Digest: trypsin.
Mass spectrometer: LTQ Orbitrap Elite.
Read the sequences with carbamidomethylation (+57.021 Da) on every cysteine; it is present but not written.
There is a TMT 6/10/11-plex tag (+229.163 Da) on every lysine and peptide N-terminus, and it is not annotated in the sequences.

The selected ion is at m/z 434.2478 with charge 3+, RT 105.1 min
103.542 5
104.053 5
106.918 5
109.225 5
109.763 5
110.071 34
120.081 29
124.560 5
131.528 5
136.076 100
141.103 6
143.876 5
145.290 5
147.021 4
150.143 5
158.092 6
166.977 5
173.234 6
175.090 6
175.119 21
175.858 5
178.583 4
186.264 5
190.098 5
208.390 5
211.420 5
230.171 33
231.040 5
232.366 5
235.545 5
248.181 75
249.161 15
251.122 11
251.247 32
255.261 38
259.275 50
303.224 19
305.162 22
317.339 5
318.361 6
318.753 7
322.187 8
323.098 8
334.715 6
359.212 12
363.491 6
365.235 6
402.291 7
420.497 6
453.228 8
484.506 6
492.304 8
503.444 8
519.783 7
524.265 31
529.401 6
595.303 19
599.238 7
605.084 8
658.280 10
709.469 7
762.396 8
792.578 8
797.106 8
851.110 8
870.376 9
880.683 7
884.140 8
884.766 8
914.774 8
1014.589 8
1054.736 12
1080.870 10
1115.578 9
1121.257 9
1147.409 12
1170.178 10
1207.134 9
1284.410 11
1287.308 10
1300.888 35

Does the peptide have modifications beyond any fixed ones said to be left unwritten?
No.

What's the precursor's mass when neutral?
First m/z − 1.00728, then × 3: 1299.722 Da.

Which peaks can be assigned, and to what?
136.076 imm. Y, 230.171 cleaved tag, 524.265 y4+, 120.081 imm. F, 305.162 y2-NH3+, 175.119 y1+, 595.303 y5+, 322.187 y2+, 453.228 y3+, 365.235 a1+, 158.092 y1-NH3+, 104.053 imm. M

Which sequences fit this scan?
YLTVAAMFR (secure, 99%)

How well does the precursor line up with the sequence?
Referenced to the computed m/z of 434.2477, the error is +0.3 ppm.

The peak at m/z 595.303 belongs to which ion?
The peak at m/z 595.303 is assigned to y5+, which represents the last 5 residues (AAMFR), charge 1+.

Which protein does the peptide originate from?
Tubulin beta chain (MGAL_10B065237, A0A8B6EYF6), residues 310 to 318; the same sequence is also encoded elsewhere (other genes: 2).